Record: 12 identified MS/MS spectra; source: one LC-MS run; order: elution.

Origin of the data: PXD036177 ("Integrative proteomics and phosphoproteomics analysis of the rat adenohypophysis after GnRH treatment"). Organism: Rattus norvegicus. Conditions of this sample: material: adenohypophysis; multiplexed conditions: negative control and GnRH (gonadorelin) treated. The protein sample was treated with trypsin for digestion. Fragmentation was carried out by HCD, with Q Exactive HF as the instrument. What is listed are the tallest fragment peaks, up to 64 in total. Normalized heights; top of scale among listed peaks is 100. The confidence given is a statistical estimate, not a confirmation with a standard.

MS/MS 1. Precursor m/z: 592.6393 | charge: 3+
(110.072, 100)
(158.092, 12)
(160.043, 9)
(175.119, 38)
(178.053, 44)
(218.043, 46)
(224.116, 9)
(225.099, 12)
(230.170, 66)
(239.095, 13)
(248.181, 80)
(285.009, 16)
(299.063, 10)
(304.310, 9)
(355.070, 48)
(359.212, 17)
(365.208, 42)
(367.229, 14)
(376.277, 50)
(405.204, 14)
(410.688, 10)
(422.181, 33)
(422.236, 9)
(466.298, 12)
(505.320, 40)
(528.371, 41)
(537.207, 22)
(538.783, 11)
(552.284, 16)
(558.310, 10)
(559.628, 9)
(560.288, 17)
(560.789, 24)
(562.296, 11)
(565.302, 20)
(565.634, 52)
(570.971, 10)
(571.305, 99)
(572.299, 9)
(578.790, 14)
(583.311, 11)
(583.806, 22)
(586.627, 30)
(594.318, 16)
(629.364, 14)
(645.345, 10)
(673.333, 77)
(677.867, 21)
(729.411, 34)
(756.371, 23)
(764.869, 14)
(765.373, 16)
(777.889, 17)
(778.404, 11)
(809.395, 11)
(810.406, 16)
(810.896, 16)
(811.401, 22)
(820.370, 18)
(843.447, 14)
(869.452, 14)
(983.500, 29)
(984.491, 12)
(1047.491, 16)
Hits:
1. (+229.16)-EAQDM(+15.99)LNHSEK(+229.16) 99%
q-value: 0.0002
Protein: Rho-associated protein kinase 1 (Rock1, Q63644)
Protein's organism: Rattus norvegicus
Order taken from the database: A2-Q3, H8-S9
Labelled peaks: 110.072: immonium H | 571.305: prec-CH4SO+++ | 673.333: b4 | 230.170: intact tag | 376.277: y1 | 365.208: y4++ | 505.320: y2 | 729.411: y4 | 586.627: prec-H2O+++ | 983.500: b7-CH4SO | 756.371: b5-CH4SO | 820.370: b5 | 359.212: b1 | 552.284: y7++ | 1047.491: b7 | 843.447: y5 | 869.452: b6-CH4SO | 558.310: b3 | 422.236: y5++

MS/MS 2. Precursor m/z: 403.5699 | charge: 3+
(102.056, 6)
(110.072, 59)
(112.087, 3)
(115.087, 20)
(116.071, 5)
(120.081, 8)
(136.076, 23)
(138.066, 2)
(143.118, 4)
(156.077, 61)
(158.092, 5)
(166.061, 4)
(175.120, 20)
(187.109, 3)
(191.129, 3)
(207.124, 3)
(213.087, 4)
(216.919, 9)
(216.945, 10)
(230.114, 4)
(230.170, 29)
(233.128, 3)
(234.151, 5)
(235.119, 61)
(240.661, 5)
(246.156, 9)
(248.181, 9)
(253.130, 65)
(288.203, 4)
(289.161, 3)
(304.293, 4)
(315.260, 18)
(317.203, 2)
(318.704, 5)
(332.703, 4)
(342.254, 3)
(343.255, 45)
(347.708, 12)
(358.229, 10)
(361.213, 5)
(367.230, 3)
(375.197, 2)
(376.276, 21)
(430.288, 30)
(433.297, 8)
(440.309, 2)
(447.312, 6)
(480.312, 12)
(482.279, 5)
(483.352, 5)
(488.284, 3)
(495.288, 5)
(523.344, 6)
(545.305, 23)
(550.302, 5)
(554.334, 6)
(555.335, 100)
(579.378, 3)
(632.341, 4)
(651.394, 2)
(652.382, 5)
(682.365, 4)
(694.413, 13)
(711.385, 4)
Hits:
1. (+229.16)-ISPHGLEAR 99%
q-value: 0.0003
Protein: Ring finger and SPRY domain containing 1 (Rspry1, A0A0G2K1G4)
Protein's organism: Rattus norvegicus
Order taken from the database: none
Labelled peaks: 110.072: immonium H | 343.255: b1 | 430.288: b2 | 230.170: intact tag | 545.305: y5 | 175.120: y1 | 315.260: a1 | 246.156: y2 | 102.056: immonium E | 482.279: b7++ | 158.092: y1-NH3 | 361.213: b5++ | 682.365: y6 | 332.703: b4++ | 112.087: immonium R-NH3 | 488.284: y4 | 375.197: y3

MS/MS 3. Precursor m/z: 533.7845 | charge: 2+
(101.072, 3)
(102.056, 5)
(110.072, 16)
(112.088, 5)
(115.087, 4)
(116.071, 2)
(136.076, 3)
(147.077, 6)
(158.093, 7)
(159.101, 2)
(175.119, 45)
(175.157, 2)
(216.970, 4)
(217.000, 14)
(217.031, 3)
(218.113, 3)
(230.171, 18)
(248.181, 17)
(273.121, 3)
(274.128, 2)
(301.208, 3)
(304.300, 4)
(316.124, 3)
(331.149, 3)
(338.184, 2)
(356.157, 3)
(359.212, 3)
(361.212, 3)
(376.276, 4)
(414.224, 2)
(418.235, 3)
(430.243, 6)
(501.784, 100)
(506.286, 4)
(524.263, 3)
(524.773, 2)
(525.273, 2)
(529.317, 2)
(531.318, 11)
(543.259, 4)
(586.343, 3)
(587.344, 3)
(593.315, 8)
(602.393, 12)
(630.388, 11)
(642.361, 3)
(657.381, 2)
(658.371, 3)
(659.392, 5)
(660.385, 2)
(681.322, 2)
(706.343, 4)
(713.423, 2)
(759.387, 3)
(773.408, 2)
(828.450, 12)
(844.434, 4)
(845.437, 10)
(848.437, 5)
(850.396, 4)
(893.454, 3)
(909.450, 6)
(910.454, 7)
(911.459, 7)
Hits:
1. (+229.16)-MGLVM(+15.99)DR 95%
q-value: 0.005
Protein: Heterogeneous nuclear ribonucleoprotein M (Hnrnpm, Q62826)
Protein's organism: Rattus norvegicus
Order taken from the database: M5-D6
Labelled peaks: 501.784: prec-CH4SO++ | 175.119: y1 | 230.171: intact tag | 828.450: b6-CH4SO | 602.393: a4 | 630.388: b4 | 531.318: b3 | 158.093: y1-NH3 | 112.088: immonium R-NH3 | 361.212: b1 | 418.235: b2 | 642.361: y6-CH4SO | 273.121: y2-NH3 | 525.273: prec-NH3++ | 524.773: prec-H2O++ | 713.423: b5-CH4SO

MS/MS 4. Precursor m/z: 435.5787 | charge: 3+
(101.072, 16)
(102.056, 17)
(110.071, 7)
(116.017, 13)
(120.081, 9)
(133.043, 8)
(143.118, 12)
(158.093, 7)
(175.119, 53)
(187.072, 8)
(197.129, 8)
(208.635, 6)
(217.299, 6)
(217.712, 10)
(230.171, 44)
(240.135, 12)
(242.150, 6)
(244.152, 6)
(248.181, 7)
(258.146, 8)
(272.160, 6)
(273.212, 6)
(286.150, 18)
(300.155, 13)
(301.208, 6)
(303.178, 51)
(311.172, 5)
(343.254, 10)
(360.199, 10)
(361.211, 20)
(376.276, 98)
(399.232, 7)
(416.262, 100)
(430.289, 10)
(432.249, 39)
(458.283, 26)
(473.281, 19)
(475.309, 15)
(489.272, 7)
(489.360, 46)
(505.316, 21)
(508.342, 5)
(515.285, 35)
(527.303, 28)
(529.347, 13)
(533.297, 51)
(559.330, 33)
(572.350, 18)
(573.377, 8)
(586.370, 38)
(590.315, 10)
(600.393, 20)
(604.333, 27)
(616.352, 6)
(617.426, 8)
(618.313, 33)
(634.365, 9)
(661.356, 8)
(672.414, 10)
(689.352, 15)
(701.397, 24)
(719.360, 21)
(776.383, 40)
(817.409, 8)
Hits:
1. (+229.16)-SPASM(+15.99)GIIQR 98%
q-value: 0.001
Order taken from the database: S1-M5
Labelled peaks: 416.262: y3 | 175.119: y1 | 303.178: y2 | 230.171: intact tag | 776.383: b6 | 586.370: y5 | 719.360: b5 | 286.150: y2-NH3 | 101.072: immonium Q | 529.347: y4 | 158.093: y1-NH3 | 399.232: y3-NH3 | 208.635: y3++

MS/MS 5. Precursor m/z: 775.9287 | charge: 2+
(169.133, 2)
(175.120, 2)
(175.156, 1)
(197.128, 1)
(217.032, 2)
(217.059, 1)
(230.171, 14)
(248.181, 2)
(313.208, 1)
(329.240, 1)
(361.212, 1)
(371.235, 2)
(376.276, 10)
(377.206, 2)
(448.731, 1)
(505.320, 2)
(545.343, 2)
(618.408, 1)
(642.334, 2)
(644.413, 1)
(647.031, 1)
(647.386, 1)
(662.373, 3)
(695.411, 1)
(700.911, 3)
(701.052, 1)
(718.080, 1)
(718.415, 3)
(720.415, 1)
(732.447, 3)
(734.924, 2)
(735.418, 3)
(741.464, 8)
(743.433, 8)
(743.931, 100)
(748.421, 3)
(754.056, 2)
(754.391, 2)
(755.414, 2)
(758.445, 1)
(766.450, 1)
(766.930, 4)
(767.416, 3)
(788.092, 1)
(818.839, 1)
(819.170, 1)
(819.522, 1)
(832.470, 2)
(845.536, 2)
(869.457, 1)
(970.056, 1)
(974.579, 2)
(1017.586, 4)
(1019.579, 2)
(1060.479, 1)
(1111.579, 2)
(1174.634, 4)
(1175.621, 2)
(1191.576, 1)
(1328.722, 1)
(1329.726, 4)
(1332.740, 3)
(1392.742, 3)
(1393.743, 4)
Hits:
1. (+229.16)-M(+15.99)AEELNLEK(+229.16) 90%
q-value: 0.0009
Order taken from the database: A2-E3
Labelled peaks: 743.931: prec-CH4SO++ | 230.171: intact tag | 376.276: y1 | 1174.634: y8 | 766.930: prec-H2O++ | 767.416: prec-NH3++ | 732.447: y4 | 505.320: y2 | 642.334: b4-CH4SO | 1111.579: b8-CH4SO | 845.536: y5 | 755.414: b5-CH4SO | 377.206: b1 | 974.579: y6 | 618.408: y3 | 869.457: b6-CH4SO

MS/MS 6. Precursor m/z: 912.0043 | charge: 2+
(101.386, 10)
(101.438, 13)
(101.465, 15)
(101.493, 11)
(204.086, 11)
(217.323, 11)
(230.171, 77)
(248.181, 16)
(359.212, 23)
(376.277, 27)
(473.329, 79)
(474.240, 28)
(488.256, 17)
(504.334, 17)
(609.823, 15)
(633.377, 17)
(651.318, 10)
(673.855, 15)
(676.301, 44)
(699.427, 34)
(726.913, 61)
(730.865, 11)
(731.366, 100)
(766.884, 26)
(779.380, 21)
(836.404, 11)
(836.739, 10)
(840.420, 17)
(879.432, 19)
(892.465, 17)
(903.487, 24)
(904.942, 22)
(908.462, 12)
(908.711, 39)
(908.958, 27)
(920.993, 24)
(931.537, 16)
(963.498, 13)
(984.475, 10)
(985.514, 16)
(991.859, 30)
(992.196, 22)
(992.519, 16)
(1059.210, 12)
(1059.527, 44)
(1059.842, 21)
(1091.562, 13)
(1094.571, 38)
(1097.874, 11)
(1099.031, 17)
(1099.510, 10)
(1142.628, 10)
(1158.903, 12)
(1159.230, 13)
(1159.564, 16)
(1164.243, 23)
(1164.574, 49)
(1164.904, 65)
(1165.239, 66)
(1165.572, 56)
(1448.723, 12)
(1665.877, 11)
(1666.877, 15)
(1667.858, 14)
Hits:
1. (+229.16)-EEYQLAQVEQK(+229.16) 90%
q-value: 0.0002
Order taken from the database: none
Labelled peaks: 230.171: intact tag | 376.277: y1 | 903.487: prec-NH3++ | 359.212: b1 | 779.380: b4 | 488.256: b2 | 504.334: y2 | 633.377: y3 | 892.465: b5 | 931.537: y6 | 963.498: b6 | 1091.562: b7 | 651.318: b3

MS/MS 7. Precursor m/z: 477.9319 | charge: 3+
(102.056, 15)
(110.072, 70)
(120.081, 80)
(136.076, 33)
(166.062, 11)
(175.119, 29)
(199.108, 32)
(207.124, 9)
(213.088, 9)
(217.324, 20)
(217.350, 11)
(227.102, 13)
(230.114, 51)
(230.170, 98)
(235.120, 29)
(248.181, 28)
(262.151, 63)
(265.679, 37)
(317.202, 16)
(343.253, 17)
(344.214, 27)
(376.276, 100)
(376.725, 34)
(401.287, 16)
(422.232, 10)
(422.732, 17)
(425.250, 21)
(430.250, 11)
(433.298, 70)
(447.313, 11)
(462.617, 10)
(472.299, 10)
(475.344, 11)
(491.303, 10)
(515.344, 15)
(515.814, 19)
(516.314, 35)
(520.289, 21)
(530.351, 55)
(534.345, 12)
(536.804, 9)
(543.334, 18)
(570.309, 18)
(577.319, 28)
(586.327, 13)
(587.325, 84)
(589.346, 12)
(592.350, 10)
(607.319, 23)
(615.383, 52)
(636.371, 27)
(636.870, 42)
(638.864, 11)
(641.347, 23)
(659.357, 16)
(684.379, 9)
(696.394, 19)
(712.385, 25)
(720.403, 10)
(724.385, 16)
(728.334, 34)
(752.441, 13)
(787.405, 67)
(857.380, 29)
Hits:
1. (+229.16)-NPEAALSPTFR 99%
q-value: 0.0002
Protein: mRNA m(6)A methyltransferase (Mettl3, Q4V8G6)
Protein's organism: Rattus norvegicus
Order taken from the database: P2-E3, P8-F10
Labelled peaks: 230.170: intact tag | 120.081: immonium F | 175.119: y1 | 344.214: b1 | 712.385: b5 | 641.347: b4 | 607.319: y5 | 520.289: y4 | 570.309: b3 | 102.056: immonium E | 720.403: y6

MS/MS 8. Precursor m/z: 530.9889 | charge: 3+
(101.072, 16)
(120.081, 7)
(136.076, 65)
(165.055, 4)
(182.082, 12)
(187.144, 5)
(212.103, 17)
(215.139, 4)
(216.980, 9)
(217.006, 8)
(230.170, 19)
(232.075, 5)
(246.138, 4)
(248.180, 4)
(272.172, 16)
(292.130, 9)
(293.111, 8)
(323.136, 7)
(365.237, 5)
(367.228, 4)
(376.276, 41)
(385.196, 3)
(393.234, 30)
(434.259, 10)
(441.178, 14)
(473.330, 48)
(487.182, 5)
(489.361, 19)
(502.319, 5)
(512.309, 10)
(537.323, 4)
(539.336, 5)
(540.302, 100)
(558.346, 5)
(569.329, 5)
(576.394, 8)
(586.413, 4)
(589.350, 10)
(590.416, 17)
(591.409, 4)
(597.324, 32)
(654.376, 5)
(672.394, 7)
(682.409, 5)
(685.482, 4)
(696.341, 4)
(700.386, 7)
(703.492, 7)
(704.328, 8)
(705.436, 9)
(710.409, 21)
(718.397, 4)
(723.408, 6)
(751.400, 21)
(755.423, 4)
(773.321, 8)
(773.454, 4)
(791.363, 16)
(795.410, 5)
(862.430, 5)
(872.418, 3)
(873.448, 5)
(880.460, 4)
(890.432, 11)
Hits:
1. (+229.16)-QSINTIESLK(+229.16) 90%
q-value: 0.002
Protein: Exocyst complex component 3 (Exoc3, Q62825)
Protein's organism: Rattus norvegicus
Order taken from the database: Q1-I3, T5-I6
Labelled peaks: 376.276: y1 | 489.361: y2 | 230.170: intact tag | 101.072: immonium Q | 705.436: y4 | 576.394: y3 | 672.394: b4 | 558.346: b3 | 654.376: b4-H2O | 755.423: b5-H2O

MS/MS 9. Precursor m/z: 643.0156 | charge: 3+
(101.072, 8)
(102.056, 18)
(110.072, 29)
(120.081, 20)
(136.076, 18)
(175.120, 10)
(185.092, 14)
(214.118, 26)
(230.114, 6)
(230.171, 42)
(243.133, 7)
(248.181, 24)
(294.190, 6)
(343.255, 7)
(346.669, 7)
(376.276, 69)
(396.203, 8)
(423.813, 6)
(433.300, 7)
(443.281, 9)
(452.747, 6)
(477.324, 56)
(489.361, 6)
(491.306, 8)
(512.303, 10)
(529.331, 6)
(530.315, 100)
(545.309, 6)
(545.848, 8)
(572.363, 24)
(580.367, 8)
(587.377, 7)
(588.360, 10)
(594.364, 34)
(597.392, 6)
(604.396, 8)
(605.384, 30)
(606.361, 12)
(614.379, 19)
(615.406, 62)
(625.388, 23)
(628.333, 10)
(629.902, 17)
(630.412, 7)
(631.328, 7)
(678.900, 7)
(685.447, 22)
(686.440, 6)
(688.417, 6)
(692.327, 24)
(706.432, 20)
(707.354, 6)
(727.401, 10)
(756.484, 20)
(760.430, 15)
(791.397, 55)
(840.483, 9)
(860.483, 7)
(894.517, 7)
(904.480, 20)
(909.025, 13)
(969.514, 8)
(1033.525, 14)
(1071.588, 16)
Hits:
1. (+229.16)-M(+15.99)WEVLESTTQTK(+229.16) 99%
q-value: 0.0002
Protein: Spectrin beta chain (Sptbn1, A6JQC5)
Protein's organism: Rattus norvegicus
Order taken from the database: M1-E3, S7-T8
Labelled peaks: 376.276: y1 | 477.324: y2 | 791.397: b4 | 230.171: intact tag | 605.384: y3 | 692.327: b3 | 706.432: y4 | 904.480: b5 | 102.056: immonium E | 1033.525: b6 | 588.360: y3-NH3 | 727.401: b4-CH4SO | 628.333: b3-CH4SO | 840.483: b5-CH4SO | 101.072: immonium Q | 894.517: y6 | 587.377: y3-H2O | 294.190: y3-H2O++ | 688.417: y4-H2O

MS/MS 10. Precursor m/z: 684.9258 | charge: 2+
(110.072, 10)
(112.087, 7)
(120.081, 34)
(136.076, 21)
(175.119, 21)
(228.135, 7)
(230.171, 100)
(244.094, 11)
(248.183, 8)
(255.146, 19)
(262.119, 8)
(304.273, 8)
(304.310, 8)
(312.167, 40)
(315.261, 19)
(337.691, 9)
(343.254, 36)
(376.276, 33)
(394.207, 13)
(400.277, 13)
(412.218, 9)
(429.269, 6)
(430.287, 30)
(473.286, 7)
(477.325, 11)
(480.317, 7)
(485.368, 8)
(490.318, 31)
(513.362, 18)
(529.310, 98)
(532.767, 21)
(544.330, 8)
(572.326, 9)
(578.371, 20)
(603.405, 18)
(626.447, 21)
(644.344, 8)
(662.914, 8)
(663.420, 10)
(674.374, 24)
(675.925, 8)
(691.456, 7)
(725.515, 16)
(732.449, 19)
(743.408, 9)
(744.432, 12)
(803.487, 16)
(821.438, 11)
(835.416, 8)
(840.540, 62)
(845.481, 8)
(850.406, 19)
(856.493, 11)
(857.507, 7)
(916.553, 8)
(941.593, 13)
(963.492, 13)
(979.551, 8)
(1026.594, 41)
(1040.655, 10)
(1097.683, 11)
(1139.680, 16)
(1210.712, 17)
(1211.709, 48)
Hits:
1. (+229.16)-LGLLVDTVGPR 99%
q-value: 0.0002
Order taken from the database: none
Labelled peaks: 230.171: intact tag | 529.310: y5 | 840.540: b6 | 1026.594: y10 | 312.167: y3-NH3 | 343.254: b1 | 626.447: b4 | 175.119: y1 | 315.261: a1 | 255.146: y2-NH3 | 513.362: b3 | 725.515: b5 | 400.277: b2 | 941.593: b7 | 1097.683: b9 | 856.493: y8 | 1040.655: b8 | 743.408: y7 | 675.925: prec-H2O++ | 644.344: y6 | 485.368: a3 | 112.087: immonium R-NH3
Apparently also in the isolation window: (+229.16)-DM(+15.99)MLNIINSSITTK(+229.16) [z=3] - 376.276: y1 | 477.325: y2 | 578.371: y3 | 691.456: y4 | 850.406: b5 | 963.492: b6

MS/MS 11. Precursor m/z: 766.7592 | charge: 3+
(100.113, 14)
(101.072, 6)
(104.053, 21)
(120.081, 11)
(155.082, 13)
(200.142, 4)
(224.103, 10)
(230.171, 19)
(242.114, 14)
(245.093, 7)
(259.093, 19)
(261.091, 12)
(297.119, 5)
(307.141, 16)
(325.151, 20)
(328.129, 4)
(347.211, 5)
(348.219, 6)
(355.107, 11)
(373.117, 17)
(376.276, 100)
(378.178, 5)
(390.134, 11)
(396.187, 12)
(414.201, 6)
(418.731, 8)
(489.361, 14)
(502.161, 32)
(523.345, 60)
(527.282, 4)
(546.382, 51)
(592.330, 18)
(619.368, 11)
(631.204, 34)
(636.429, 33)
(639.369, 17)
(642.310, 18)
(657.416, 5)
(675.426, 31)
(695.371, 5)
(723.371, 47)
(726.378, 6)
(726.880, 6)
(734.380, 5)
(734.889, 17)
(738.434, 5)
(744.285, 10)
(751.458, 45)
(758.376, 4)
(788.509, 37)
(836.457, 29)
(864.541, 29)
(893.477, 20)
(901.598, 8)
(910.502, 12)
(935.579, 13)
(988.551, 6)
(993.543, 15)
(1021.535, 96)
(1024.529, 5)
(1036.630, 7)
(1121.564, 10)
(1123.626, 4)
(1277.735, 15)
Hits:
1. (+229.16)-FTNMLGQPGSTALDLFK(+229.16) 99%
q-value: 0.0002
Protein: Pre-mRNA processing factor 40 homolog A (Prpf40a, A0ABK0LZG3)
Protein's organism: Rattus norvegicus
Order taken from the database: F1-N3, P8-S10
Labelled peaks: 376.276: y1 | 1021.535: b7 | 523.345: y2 | 723.371: b4 | 751.458: y4 | 636.429: y3 | 836.457: b5 | 864.541: y5 | 104.053: immonium M | 893.477: b6 | 230.171: intact tag | 592.330: b3 | 639.369: y10++ | 993.543: a7 | 1277.735: y10 | 242.114: internal PGS | 155.082: internal PG | 935.579: y6 | 120.081: immonium F | 224.103: internal PGS-H2O | 1036.630: y7 | 101.072: immonium Q | 414.201: internal PGSTA | 695.371: a4 | 527.282: internal PGSTAL

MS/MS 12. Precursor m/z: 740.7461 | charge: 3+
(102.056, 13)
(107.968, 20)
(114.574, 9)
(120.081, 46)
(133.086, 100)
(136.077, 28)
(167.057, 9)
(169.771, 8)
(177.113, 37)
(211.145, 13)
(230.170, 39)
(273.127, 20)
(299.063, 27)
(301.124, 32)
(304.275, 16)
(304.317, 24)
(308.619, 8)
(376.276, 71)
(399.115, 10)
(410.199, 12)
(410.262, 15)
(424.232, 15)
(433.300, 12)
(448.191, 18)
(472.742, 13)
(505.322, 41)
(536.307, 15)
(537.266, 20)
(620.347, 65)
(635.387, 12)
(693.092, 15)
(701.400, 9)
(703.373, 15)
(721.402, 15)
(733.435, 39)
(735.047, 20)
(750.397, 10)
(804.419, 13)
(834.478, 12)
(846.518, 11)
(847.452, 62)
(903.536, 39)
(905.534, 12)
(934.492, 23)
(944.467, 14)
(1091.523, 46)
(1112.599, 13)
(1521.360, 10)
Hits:
1. (+229.16)-YFYTGTEILGLIDEK(+229.16) 99%
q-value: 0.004
Order taken from the database: Y1-Y3, G5-E7
Labelled peaks: 376.276: y1 | 620.347: y3 | 1091.523: b7 | 120.081: immonium F | 505.322: y2 | 733.435: y4 | 903.536: y6 | 230.170: intact tag | 136.077: immonium Y | 703.373: b3 | 944.467: b6-H2O | 804.419: b4 | 102.056: immonium E | 846.518: y5